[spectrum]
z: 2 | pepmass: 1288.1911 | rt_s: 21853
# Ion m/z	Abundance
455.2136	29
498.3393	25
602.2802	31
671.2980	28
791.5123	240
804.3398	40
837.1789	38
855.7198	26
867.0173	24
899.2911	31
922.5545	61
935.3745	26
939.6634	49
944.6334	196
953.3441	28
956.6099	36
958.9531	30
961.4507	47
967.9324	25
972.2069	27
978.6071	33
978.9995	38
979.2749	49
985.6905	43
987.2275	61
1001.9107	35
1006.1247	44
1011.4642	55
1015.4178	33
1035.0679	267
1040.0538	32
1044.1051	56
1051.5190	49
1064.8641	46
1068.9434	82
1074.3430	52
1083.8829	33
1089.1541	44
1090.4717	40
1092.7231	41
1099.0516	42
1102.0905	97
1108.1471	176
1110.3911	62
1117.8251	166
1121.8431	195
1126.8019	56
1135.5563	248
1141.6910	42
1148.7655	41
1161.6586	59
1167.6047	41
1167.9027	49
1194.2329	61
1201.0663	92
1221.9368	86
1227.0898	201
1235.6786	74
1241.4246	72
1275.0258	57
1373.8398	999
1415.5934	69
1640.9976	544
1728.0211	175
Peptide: DMPLDEFSPAVPQLLMPPVPILR
How sure: highly likely, 90%
Runners-up: n/a
Mods: none
Calculated mass: 2574.3590 Da
Error: +3.4 ppm
Share of listed intensity explained: 36%
Backbone bonds with an ion: 6 of 22
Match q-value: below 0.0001
Protein: Coatomer alpha subunit, putative (BN1205_090650, B9QK32)
Residues: 836-858
Neutral mass: 2574.368 Da
Order taken from the database: D1-F7, P9-V11, P12-L15, P17-V19, P20-R23
Peak annotations: 1373.84 = y12 | 1641.00 = y15 | 791.51 = y7 | 1728.02 = y16 | 922.55 = y8 | 602.28 = internal PLDEF | 455.21 = internal PLDE | 935.37 = b8 | 498.34 = y4

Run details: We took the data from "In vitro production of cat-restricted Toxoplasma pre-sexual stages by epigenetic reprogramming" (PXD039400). Species listed for the study: Homo sapiens and Toxoplasma gondii RH. Conditions of this sample: strain: RH AP2XII-1 mAID / AP2XI-2 mAID; material: infected human foreskin fibroblast cells; genotype: AP2XII-1 and AP2XI-2 conditional double knockdown (auxin-inducible degron); treatment: indole-3-acetic acid (AP2 depletion); time: 48 h; medium: DMEM with 10% fetal bovine serum. The digesting enzyme was trypsin. Measured on Q Exactive HF.